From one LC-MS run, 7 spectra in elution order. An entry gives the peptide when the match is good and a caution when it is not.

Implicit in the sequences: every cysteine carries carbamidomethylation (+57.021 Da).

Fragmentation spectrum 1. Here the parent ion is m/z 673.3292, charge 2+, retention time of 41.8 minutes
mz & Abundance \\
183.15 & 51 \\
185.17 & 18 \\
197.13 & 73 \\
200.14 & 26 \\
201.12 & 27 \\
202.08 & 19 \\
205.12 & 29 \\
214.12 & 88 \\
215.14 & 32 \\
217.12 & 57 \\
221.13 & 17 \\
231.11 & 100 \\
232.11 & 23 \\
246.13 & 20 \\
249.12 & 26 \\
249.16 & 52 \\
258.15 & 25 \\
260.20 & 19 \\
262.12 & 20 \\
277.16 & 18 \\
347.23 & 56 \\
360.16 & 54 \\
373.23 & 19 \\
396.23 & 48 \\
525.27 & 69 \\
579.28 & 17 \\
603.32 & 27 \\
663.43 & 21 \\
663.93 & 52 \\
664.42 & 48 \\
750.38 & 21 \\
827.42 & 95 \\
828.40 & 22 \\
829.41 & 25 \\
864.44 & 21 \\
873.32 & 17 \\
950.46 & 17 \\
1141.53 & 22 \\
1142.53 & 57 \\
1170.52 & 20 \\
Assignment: KLMTEFNYNSV (75%); or other (25%)
Peak identities: 205.12 (y2); 373.23 (b3); 603.32 (b5); 750.38 (b6); 864.44 (b7); 1141.53 (b9)

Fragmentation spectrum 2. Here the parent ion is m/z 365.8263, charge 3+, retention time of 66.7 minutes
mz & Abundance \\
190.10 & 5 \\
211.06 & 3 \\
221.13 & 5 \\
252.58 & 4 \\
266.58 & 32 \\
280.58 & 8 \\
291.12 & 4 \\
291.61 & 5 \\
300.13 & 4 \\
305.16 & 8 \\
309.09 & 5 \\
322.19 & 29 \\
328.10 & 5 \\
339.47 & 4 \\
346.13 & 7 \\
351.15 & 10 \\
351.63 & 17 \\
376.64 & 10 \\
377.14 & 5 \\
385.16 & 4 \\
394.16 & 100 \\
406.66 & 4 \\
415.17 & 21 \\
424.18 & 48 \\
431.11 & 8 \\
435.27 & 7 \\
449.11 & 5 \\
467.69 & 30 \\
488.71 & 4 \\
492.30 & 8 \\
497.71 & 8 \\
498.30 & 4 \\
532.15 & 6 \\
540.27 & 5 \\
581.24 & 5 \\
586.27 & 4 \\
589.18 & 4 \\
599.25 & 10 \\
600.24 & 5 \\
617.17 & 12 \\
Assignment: TFGMEGLFR plus a calcium ion in place of two protons (+37.947 Da), site not determined (90%)
Peak identities: 221.13 (a2); 305.16 (y2-NH3); 322.19 (y2); 415.17 (y7-H2O++); 424.18 (y7++); 435.27 (y3); 488.71 (y8-H2O++); 492.30 (y4); 497.71 (y8++)

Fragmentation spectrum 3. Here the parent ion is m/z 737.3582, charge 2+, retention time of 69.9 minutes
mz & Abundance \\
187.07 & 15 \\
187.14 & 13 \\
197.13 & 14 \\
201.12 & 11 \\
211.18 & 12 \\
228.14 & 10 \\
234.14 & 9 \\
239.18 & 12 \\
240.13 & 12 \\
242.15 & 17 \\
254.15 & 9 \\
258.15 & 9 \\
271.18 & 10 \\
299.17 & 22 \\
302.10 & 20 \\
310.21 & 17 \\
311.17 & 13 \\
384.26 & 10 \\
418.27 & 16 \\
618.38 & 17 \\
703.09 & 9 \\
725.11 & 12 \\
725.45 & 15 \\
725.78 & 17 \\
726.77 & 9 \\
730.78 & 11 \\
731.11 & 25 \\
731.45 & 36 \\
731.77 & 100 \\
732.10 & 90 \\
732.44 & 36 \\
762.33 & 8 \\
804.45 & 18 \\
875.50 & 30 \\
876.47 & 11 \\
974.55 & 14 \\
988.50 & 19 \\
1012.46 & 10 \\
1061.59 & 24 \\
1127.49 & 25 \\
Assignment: GEDALIIYDDLSK and a sodium ion in place of a proton (+21.982 Da), position not fixed by the fragments (40%); or other (60%)
Peak identities: 187.07 (b2); 234.14 (y2); 302.10 (b3); 762.33 (y6); 988.50 (y8); 1012.46 (b9); 1127.49 (b10)

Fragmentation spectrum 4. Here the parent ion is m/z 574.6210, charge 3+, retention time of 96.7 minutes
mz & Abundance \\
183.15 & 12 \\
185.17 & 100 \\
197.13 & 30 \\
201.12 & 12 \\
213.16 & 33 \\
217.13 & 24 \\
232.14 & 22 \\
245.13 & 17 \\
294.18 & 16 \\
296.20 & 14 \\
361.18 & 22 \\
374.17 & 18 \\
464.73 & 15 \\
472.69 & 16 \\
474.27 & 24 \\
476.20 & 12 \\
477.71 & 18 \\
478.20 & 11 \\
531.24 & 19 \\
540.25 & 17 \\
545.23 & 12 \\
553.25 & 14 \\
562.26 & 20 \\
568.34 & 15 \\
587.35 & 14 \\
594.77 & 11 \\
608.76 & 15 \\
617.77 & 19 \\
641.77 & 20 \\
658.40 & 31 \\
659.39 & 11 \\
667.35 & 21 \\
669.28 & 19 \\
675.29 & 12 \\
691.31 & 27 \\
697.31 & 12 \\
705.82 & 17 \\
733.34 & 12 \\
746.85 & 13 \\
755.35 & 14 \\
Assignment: none found

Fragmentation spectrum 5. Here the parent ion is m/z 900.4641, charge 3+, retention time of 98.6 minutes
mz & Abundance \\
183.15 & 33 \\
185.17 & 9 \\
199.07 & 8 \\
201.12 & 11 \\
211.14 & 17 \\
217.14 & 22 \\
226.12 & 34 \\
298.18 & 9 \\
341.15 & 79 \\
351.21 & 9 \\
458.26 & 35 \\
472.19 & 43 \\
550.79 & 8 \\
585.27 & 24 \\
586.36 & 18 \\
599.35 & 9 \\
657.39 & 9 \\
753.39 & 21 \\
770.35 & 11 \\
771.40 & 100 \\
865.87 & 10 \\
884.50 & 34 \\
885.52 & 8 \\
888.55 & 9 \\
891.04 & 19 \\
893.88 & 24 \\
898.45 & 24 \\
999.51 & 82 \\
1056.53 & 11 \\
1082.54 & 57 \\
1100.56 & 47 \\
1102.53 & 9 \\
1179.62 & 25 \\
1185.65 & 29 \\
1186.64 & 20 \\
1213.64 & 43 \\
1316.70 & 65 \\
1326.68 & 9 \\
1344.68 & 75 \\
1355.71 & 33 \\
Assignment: ERLSLGDLDTLMPQDMINAKPISAA (90%)
Peak identities: 183.15 (internal PI-CO); 201.12 (internal LS); 211.14 (internal PI); 226.12 (internal PQ); 298.18 (internal PIS); 341.15 (internal PQD); 458.26 (y5); 472.19 (internal MPQD); 550.79 (b10++); 585.27 (internal PQDMI); 586.36 (y6); 599.35 (b5); 657.39 (y7); 753.39 (b7-H2O); 771.40 (b7); 884.50 (b8); 999.51 (b9); 1082.54 (b10-H2O); 1100.56 (b10); 1185.65 (a11); 1213.64 (b11); 1316.70 (a12); 1326.68 (b12-H2O); 1344.68 (b12); 1355.71 (y13)

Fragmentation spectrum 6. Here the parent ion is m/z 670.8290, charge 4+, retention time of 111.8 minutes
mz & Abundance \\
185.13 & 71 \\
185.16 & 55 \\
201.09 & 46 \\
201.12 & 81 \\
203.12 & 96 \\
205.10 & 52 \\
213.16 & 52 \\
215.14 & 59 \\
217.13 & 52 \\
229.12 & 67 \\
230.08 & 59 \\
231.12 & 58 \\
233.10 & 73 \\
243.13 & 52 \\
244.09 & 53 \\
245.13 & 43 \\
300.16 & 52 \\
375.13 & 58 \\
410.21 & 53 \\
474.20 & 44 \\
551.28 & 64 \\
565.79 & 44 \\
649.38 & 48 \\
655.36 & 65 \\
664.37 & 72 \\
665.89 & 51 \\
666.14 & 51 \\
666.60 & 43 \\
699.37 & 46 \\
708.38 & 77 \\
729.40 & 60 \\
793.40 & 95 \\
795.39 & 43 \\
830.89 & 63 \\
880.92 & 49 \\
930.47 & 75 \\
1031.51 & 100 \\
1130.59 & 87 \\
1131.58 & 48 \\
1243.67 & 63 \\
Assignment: VMQDLAEEGMTMVIVTHEIGFAEK at M+2 (90%)
Peak identities: 203.12 (a2); 231.12 (b2); 300.16 (internal DLA); 375.13 (internal MQD); 474.20 (b4); 551.28 (y5); 565.79 (y10++); 664.37 (y6); 793.40 (y7); 930.47 (y8); 1031.51 (y9); 1130.59 (y10); 1243.67 (y11)

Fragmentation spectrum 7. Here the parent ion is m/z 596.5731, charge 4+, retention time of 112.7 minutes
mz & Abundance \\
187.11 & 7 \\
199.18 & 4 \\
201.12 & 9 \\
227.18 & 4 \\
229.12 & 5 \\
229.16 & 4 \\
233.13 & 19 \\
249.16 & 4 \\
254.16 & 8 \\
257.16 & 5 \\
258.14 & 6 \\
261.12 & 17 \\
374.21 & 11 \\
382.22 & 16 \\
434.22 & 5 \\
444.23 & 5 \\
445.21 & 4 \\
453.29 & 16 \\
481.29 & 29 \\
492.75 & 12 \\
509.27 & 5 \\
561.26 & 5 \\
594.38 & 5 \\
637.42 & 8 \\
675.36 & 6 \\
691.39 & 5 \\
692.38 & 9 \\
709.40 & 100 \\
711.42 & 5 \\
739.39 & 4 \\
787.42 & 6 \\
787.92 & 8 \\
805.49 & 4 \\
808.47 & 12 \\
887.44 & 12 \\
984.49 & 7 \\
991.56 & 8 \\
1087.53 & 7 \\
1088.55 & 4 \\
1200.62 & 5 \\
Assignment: RPQVLDVPYLLSIQLDSFQK with an aluminium ion in place of three protons (+23.958 Da) (unlocalised) (40%); or other (60%)
Peak identities: 199.18 (internal LL-CO); 201.12 (internal LS); 227.18 (internal LL); 229.12 (internal LD); 233.13 (internal PY-CO); 254.16 (b2); 257.16 (y2-H2O); 258.14 (y2-NH3); 261.12 (internal PY); 374.21 (internal PYL); 382.22 (b3); 445.21 (y7++); 453.29 (a4); 481.29 (b4); 509.27 (y4); 594.38 (b5); 691.39 (b12++); 692.38 (b6-NH3); 709.40 (b6); 808.47 (b7)

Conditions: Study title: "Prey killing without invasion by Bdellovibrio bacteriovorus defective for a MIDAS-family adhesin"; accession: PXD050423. Sample details: organism: Escherichia coli prey with Bdellovibrio bacteriovorus predator; strain: B. bacteriovorus HD100 Δbd0875 on E. coli S17-1; material: empty bdelloplasts enriched by Percoll gradient; genotype: predator deletion of bd0875 (MIDAS adhesin). Protein digestion was performed with trypsin. Spectra from Q Exactive, fragmentation method HCD.